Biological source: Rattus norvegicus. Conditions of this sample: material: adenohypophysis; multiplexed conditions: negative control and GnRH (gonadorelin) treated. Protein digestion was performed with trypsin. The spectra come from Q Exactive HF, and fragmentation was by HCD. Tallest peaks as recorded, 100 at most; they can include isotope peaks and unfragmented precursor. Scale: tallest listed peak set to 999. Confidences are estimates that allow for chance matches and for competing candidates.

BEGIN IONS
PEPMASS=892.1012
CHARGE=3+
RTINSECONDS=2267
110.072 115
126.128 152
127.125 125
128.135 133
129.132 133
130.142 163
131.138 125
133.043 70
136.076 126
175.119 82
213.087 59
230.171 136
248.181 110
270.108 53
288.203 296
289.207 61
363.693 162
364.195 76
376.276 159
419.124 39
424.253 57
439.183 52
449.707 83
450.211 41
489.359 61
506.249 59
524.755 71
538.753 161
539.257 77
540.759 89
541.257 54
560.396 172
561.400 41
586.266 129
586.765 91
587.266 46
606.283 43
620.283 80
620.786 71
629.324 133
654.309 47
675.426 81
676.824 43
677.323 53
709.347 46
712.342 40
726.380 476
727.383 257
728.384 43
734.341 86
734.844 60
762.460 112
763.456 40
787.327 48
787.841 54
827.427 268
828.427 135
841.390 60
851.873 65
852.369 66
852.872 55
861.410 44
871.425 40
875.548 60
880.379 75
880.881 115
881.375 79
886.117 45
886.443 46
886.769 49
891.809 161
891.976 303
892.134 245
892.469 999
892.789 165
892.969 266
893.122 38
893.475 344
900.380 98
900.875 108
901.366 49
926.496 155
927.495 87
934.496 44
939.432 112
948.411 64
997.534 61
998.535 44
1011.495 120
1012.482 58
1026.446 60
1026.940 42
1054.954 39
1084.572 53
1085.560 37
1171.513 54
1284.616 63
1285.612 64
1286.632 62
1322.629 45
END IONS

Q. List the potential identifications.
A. (+229.16)-GHDDLGDHYLDC(+57.02)GDLSN(+0.98)ALK(+229.16)
Assignment confidence: 0.99

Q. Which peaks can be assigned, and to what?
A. Imm-H (110.072), reporter (126.128), reporter (127.125), reporter (128.135), reporter (129.132), reporter (130.142), reporter (131.138), Imm-C(cam) (133.043), Imm-Y (136.076), cleaved tag (230.171), y1 (376.276), b2 (424.253), y2 (489.359), b8^2 (538.753), b8^2 M+1 (539.257), y3 (560.396), y3 M+1 (561.400), b9^2 (620.283), b9^2 M+1 (620.786), b4 (654.309), y4 (675.426), b10^2 (676.824), b10^2 M+1 (677.323), b11^2 (734.341), b11^2 M+1 (734.844), y5 (762.460), y6 (875.548), b14^2 (900.380), b14^2 M+1 (900.875), b7 (939.432), y10 (1322.629)

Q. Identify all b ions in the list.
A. b2, b4, b7, b8, b9, b10, b11 and b14.

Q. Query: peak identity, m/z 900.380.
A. Assignment for m/z 900.380: b14^2, i.e. the first 14 residues (GHDDLGDHYLDCGD), charge 2+.